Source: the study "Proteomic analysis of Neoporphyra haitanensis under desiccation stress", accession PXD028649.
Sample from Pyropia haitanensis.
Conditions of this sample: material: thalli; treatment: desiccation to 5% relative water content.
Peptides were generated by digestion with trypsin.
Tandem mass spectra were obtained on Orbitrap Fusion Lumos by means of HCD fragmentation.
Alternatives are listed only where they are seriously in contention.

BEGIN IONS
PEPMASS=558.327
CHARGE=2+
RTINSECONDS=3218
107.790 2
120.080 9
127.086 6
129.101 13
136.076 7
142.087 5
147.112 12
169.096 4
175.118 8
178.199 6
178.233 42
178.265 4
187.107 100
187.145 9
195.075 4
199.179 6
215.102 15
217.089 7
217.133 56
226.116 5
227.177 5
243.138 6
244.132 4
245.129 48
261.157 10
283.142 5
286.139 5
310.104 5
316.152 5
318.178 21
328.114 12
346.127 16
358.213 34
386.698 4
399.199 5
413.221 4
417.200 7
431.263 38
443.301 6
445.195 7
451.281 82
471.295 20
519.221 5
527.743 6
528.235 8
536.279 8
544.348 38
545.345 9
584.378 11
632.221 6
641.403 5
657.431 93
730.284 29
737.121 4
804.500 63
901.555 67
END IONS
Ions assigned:
147.112 y1 +K
261.157 y2 +N
318.178 y3 +G
431.263 y4 +L
544.348 y5 +I
657.431 y6 +L
804.500 y7 +F
901.555 y8 +P
451.281 y8++
215.102 b2 +DV
129.101 y1-H2O
244.132 y2-NH3
187.107 a2
217.133 PF-CO internal
227.177 LI internal
245.129 PF internal
358.213 PFL internal
471.295 PFLI internal
584.378 PFLIL internal
641.403 PFLILG internal
120.080 immonium F
Interpretation: DVPFLILGNK, probability 99%
Modifications: none
Share of listed intensity explained: 73%
Cleavages seen: 8 of 9
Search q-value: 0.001